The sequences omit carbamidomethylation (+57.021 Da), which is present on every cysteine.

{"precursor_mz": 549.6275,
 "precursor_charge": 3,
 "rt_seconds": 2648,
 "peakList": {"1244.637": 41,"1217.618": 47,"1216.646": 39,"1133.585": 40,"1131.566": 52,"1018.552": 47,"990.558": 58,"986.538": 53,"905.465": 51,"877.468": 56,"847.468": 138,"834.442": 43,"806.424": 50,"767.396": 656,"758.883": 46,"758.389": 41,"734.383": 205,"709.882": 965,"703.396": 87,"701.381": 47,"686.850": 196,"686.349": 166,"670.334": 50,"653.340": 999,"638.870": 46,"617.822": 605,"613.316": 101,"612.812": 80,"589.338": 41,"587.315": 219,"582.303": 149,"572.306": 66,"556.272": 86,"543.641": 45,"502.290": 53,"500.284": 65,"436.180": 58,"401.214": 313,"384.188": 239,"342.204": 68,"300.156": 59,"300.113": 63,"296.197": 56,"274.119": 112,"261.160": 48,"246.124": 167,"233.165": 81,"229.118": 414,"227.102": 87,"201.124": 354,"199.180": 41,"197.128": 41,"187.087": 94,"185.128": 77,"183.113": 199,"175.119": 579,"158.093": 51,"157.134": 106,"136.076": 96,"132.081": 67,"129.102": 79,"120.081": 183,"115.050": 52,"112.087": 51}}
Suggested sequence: LDLAACRLFSVPER
Probability: 99%
Also possible: none found
Monoisotopic mass: 1645.8610 Da; Explained intensity: 73%; Cleavages seen: 12 of 13; Neutral mass: 1645.861 Da
Fragment ions:
112.087	imm. R-NH3
120.081	imm. F
157.134	internal LA-CO
158.093	y1-NH3+
175.119	y1+
185.128	internal LA
197.128	internal VP
201.124	a2+
227.102	internal PE
229.118	b2+
233.165	internal LF-CO
261.160	internal LF
300.156	internal DLA
342.204	b3+
384.188	y3-NH3+
401.214	y3+
500.284	y4+
502.290	y8++
582.303	y9++
587.315	y5+
617.822	y10++
653.340	y11++
709.882	y12++
734.383	y6+
758.389	y13-H2O++
758.883	y13-NH3++
767.396	y13++
847.468	y7+
986.538	y8-NH3+
1217.618	y10-NH3+

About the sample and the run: Recorded for this sample: run type: standard. Peptides were fragmented with HCD. The peptides are synthetic standards.